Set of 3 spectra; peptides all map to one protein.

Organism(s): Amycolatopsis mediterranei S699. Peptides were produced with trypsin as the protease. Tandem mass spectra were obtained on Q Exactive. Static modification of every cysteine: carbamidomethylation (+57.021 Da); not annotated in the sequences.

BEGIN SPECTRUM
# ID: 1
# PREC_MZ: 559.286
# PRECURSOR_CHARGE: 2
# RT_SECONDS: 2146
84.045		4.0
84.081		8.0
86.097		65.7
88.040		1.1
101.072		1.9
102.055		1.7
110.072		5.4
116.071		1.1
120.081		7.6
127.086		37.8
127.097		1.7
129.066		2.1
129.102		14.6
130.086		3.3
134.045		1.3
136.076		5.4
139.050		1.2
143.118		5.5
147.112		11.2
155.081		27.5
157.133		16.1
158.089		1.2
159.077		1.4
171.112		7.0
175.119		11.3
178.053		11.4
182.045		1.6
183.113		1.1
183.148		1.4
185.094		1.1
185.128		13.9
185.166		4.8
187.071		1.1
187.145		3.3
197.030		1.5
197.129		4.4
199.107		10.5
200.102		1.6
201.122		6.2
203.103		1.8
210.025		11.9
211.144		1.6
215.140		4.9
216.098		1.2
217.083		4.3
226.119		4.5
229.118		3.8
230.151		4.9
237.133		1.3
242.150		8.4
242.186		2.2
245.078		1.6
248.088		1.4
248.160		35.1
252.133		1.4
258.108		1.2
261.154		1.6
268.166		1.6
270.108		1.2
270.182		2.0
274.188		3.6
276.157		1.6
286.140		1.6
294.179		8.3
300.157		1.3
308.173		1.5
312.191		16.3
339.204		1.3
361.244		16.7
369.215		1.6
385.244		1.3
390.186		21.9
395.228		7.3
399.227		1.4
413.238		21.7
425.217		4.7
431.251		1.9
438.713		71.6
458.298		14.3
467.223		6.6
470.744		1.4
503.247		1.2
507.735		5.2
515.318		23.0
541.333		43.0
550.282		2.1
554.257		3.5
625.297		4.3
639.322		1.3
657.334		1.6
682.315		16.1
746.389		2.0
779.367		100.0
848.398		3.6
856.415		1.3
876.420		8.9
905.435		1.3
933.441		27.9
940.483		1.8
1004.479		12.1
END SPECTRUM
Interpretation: LAGPPGAESYR
Conf.: 0.99
Assignments:
y1 +R 175.119
y3 +SY 425.217
y4 +E 554.257
y5 +A 625.297
y6 +G 682.315
y7 +P 779.367
y7 2+ 390.186
y8 +P 876.420
y8 2+ 438.713
y9 +G 933.441
y9 2+ 467.223
y10 +A 1004.479
b2 +LA 185.128
b3 +G 242.150
b4 +P 339.204
a2 157.133
parent-H2O 2+ 550.282
internal AG-CO 101.072
internal GP-CO 127.086
internal AG 129.066
internal GP 155.081
internal ES 217.083
internal AGP 226.119
internal GPP 252.133
internal GAE 258.108
Imm-E-H2O 84.045
Imm-L/I 86.097
Imm-E 102.055
Imm-Y 136.076

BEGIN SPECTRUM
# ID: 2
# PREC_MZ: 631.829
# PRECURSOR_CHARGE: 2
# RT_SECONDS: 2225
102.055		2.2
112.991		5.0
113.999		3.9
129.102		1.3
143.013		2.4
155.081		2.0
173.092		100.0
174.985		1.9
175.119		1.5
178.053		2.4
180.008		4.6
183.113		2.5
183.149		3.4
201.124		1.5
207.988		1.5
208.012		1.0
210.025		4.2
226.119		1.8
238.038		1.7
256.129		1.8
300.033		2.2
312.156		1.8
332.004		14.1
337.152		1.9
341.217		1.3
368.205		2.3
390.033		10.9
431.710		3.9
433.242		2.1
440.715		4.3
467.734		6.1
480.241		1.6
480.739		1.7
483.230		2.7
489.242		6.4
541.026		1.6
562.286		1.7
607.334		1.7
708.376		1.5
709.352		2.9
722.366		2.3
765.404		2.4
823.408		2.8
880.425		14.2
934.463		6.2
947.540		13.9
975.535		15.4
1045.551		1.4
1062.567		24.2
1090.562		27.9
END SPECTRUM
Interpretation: DPNRPAATGPLPG
Conf.: 0.99
Assignments:
y2 +PG 173.092
b4 483.230
b8 823.408
b9 +G 880.425
b9 2+ 440.715
b10 2+ +P 489.242
b11 +L 1090.562
y2-H2O 155.081
b9-H2O 2+ 431.710
b10-H2O 2+ 480.241
a11 1062.567
internal TGP 256.129
internal PNR 368.205
b10-H2O 2+ M+1 480.739

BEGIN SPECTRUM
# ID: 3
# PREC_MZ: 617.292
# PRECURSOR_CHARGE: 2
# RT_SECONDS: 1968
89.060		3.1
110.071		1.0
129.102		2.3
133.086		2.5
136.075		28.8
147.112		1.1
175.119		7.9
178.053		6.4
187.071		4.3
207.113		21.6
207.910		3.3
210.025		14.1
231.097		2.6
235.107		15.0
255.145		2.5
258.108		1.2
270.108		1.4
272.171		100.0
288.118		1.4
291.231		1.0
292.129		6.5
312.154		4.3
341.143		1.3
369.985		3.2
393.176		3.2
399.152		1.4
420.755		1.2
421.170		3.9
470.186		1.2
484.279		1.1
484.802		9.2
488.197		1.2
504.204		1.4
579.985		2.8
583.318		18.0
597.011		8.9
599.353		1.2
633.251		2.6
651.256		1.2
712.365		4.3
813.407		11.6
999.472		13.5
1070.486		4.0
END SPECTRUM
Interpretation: YAGETEPVDPR
Conf.: 0.99
Assignments:
y1 +R 175.119
y2 +P 272.171
y5 +PVD 583.318
y6 +E 712.365
y7 +T 813.407
y9 +GE 999.472
b2 +YA 235.107
b3 +G 292.129
b4 +E 421.170
b6 +TE 651.256
y2-NH3 255.145
b5-H2O 504.204
b6-H2O 633.251
a2 207.113
a4 393.176
internal GE 187.071
internal ET 231.097
internal AGE 258.108
internal GET-H2O 270.108
internal GET 288.118
internal PVD 312.154
Imm-Y 136.075

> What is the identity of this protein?
Rhodanese-like protein (RAM_12295, A0A9R0U7R9).

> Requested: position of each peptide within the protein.
LAGPPGAESYR (31-41), YAGETEPVDPR (178-188), DPNRPAATGPLPG (269-281).

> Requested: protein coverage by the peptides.
12%, that is 35 of 281 residues.